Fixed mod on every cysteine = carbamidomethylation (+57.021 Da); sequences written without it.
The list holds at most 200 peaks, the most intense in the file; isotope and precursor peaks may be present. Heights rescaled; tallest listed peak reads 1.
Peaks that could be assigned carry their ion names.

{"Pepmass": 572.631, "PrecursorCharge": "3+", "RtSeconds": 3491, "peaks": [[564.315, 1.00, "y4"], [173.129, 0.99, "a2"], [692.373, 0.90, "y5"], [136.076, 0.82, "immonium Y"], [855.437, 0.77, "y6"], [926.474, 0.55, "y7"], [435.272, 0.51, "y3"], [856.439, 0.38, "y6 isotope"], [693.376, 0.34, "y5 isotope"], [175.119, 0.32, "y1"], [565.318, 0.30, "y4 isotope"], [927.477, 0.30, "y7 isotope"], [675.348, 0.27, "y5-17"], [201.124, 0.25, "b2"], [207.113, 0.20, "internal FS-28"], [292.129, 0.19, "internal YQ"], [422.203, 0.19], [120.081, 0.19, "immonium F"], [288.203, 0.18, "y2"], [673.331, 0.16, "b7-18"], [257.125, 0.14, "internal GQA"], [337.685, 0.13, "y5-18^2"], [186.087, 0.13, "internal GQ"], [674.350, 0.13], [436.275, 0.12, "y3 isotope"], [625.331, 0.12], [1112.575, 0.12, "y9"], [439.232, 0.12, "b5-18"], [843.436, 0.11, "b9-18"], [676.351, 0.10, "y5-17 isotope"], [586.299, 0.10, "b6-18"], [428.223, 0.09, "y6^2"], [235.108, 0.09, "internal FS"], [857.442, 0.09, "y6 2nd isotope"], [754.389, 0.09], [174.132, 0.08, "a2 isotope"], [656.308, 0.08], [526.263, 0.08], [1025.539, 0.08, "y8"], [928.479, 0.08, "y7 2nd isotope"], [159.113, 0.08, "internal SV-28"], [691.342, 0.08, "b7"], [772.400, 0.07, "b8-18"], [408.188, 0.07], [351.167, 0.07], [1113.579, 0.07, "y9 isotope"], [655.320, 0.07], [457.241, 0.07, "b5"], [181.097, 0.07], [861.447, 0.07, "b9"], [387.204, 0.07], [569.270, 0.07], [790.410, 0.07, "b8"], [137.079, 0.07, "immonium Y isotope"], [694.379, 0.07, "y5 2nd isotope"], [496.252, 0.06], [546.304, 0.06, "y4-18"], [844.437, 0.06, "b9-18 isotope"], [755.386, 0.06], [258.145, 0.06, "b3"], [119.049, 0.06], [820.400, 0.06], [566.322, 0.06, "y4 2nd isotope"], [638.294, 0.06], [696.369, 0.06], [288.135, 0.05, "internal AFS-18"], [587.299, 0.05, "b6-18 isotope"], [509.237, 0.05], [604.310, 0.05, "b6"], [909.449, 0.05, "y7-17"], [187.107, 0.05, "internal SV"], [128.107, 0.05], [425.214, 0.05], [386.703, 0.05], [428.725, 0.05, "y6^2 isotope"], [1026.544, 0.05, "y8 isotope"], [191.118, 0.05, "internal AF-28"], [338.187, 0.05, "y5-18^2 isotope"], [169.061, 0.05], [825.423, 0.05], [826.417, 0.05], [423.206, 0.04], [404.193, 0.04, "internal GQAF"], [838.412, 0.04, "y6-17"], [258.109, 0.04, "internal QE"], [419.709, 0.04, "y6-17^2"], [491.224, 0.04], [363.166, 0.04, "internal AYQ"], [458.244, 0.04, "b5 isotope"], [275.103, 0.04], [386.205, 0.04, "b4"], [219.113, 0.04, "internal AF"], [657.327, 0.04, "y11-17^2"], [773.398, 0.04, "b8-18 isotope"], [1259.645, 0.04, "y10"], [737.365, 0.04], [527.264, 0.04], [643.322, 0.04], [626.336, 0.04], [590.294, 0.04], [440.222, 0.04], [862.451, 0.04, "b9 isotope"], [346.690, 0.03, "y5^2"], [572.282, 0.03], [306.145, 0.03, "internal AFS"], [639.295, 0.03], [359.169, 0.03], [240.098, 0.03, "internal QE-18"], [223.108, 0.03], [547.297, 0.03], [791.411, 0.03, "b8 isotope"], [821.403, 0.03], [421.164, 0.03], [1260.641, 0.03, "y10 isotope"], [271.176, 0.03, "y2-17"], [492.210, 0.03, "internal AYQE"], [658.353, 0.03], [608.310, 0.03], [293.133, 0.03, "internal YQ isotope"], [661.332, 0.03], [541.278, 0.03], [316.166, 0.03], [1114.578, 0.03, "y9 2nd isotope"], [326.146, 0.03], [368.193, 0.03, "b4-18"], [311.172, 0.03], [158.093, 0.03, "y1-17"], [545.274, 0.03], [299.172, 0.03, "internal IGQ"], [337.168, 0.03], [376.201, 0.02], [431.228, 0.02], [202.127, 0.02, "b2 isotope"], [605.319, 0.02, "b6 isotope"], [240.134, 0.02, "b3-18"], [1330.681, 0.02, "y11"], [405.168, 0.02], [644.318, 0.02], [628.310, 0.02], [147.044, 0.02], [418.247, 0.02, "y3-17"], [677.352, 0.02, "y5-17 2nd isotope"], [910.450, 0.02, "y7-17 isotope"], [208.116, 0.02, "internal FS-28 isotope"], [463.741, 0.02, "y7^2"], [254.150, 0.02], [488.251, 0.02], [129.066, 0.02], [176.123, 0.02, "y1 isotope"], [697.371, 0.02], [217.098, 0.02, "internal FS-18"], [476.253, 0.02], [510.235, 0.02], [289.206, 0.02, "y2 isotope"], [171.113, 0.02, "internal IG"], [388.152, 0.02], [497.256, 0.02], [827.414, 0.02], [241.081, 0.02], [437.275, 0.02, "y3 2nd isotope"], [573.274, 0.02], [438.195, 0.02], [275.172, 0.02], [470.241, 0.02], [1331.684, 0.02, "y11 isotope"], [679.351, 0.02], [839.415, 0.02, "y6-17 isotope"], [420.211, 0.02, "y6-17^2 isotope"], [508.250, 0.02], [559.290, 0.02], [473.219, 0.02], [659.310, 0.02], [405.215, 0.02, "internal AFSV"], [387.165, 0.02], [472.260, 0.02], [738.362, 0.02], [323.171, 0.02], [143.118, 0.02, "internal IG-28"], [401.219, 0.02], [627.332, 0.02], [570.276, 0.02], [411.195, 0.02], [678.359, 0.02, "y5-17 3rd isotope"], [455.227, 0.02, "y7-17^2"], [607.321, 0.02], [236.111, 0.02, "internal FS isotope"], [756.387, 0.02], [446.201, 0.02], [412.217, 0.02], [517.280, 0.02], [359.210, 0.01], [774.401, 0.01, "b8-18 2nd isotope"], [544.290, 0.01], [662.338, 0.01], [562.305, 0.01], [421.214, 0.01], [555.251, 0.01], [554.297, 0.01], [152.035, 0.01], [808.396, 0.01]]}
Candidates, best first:
- SIGQAFSVAYQEFLR: 99%
Formula: C79H118N20O23
Order not fixed by the main ion series: S1-I2

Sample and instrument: The sample analysed here came from Homo sapiens. Fragmented using HCD.